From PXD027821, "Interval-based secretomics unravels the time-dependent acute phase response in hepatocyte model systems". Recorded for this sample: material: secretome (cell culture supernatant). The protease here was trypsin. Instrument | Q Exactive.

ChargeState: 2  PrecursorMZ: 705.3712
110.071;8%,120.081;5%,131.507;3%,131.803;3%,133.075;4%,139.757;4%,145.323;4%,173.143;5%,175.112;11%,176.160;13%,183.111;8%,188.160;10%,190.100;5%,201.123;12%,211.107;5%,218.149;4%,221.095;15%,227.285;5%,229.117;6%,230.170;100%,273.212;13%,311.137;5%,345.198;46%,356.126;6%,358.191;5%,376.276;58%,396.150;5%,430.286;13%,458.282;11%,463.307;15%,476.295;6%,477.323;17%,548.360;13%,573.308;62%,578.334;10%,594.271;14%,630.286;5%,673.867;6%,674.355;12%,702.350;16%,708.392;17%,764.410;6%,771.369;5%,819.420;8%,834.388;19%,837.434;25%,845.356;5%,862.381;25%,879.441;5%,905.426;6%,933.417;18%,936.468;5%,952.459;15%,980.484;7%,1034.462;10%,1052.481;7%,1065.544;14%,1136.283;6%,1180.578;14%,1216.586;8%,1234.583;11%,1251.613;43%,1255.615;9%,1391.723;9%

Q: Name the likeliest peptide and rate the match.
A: [TMT6plex]-DLDEC[Carbamidomethyl]ATK[TMT6plex]
Certainty: secure

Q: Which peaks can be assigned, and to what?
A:
tag ion 230.17
b3 573.31
y1 376.28
b1 345.20
b5 862.38
y5 837.43
a5 834.39
b6 933.42
y4 708.39
y2 477.32
b4 702.35
y6 952.46
y7 1065.54
a2 430.29
y3 548.36
int LD-CO 201.12
a4 674.36
b2 458.28
b7 1034.46
y5-H2O 819.42
int LD 229.12
a6 905.43

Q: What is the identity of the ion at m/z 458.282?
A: Peak m/z 458.282 -> b2: the first 2 residues (DL), charge 1+.

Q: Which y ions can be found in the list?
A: y1, y2, y3, y4, y5, y6 and y7.

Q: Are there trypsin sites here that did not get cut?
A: There are none.